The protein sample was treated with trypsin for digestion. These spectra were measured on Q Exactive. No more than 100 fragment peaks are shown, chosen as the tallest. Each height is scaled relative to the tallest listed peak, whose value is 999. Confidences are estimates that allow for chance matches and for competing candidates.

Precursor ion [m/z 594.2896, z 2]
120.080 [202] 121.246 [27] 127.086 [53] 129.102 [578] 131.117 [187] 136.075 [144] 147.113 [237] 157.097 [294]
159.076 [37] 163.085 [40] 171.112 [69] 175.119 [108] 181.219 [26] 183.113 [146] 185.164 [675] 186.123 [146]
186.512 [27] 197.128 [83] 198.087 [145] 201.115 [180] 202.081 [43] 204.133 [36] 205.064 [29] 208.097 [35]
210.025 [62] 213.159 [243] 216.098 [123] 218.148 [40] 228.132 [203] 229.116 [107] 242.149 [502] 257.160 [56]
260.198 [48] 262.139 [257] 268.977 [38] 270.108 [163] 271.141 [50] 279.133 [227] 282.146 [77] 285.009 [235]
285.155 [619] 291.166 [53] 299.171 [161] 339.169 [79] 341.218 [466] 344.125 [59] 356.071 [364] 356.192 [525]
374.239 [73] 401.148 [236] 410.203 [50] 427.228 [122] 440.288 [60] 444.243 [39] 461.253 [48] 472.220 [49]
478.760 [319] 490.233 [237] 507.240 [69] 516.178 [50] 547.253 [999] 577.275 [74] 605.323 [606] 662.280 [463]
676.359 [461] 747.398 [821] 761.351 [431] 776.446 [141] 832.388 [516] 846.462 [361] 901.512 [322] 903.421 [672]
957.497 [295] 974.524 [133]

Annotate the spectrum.
y1 = 147.113, y2 = 262.139, y4 = 490.233, y5 = 547.253, y6 = 662.280, y7 = 761.351, y8 = 832.388, y9 = 903.421, b1 = 157.097, b2 = 285.155, b3 = 356.192, b4 = 427.228, y4-18 = 472.220, y10-18^2 = 507.240, b3-17 = 339.169, b4-17 = 410.203, a1 = 129.102, a2 = 257.160, AAV internal = 242.149, DGP internal = 270.108, QAA internal = 271.141, PMD internal = 344.125, DGPM internal = 401.148

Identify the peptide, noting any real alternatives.
[Carbamyl]-LQAAVDGPMDK
Reliability: 0.90
Not ruled out: none in contention

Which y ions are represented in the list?
y1, y2, y4, y5, y6, y7, y8 and y9.

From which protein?
B-cell receptor-associated protein 31 (BCAP31, P51572), residues 233 to 243.